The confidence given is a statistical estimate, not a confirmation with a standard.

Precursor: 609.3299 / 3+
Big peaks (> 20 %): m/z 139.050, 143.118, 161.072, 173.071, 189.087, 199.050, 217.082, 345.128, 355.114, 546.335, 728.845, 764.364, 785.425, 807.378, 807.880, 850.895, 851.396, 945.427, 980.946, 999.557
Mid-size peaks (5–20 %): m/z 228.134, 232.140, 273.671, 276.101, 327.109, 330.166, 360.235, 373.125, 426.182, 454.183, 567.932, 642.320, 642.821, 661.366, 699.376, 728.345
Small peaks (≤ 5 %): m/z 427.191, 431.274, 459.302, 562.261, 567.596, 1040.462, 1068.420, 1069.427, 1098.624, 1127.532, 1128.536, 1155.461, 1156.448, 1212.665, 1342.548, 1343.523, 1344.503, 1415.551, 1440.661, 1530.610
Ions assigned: 785.425 y7, 217.082 b2, 189.087 a2, 999.557 y9, 330.166 b3, 699.376 y13++, 431.274 y3, 1098.624 y10, 1212.665 y11
Likeliest peptide: SELVANNVTLPAGEQRK 0.99
PTMs: none
Formula: C77H132N24O27
Calculated monoisotopic mass: 1824.9694 Da
Precursor mass error: -0.8 ppm
Matched intensity: 19%
Cleavages seen: 8 of 16
Protein match: Lamina-associated polypeptide 2, isoforms alpha/zeta (Tmpo, Q61033)
Position in protein: 18-34
Organism: Mus musculus
Observed mass: 1824.968 Da
Residues whose order the peaks leave open: S1-E2, A5-N6, T9-L10, P11-E14, Q15-K17

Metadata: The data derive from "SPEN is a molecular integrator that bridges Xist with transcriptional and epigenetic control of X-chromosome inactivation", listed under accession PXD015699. The biological source of the sample is Mus musculus. Experimental condition: material: nuclear extract; extract: GFP-trap immunoprecipitate. Proteins were proteolysed with trypsin. The peptide ions were fragmented by HCD; the mass spectrometer was Q Exactive HF-X.